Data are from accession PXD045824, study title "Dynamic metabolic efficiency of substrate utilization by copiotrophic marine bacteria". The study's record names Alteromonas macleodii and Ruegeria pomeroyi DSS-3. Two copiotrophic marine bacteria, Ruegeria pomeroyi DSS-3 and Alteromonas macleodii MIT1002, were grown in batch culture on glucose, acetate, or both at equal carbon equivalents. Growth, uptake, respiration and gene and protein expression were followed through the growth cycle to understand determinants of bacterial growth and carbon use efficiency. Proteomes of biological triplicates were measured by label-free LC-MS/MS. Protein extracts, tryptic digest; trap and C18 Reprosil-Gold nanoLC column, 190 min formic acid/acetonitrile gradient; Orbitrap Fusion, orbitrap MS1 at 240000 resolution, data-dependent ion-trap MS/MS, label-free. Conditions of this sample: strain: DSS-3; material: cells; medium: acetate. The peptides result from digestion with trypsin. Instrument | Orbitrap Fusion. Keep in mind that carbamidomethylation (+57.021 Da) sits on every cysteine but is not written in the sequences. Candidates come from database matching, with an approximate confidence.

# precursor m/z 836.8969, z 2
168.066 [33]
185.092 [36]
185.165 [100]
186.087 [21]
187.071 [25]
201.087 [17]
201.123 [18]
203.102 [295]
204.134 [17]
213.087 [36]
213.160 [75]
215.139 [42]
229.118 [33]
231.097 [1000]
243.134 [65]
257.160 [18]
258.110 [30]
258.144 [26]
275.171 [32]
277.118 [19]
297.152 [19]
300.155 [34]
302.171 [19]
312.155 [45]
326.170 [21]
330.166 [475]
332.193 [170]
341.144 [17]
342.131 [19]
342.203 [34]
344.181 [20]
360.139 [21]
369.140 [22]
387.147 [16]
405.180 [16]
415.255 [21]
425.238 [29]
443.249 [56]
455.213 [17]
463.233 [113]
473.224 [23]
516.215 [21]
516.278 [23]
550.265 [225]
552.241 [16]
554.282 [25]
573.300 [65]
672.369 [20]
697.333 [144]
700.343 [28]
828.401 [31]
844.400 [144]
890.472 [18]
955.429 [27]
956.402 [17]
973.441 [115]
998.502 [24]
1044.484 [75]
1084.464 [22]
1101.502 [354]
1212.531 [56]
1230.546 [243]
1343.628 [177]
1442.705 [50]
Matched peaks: internal-VL-CO 185.165; internal-GQ 186.087; internal-EG 187.071; internal-AE 201.087; internal-EV-CO 201.123; a2 203.102; b2-H2O 213.087; internal-VL 213.160; internal-LE-CO 215.139; internal-EV 229.118; b2 231.097; internal-LE 243.134; y2-H2O 257.160; internal-EGA 258.110; y2-NH3 258.144; y2 275.171; internal-EF 277.118; internal-LEG 300.155; a3 302.171; b3-H2O 312.155; b3 330.166; y3 332.193; internal-EVL 342.203; internal-EGAE 387.147; internal-GAEF 405.180; a4 415.255; b4-H2O 425.238; b4 443.249; y4 463.233; y5 550.265; b5-H2O 554.282; y6 697.333; y7 844.400; y8-H2O 955.429; y8 973.441; y9 1044.484; y10 1101.502; y11-H2O 1212.531; y11 1230.546; y12 1343.628; y13 1442.705
Best hit: TEVLEGAEFFSMGQK (confidence 99%)
Modifications: none
Chemical formula: C74H113N17O25S
Calculated monoisotopic mass: 1671.7814 Da
Matched intensity: 89%
Cleavages seen: 12 of 14
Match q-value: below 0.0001
Neutral mass: 1671.779 Da
Order not fixed by the main ion series: T1-E2, Q14-K15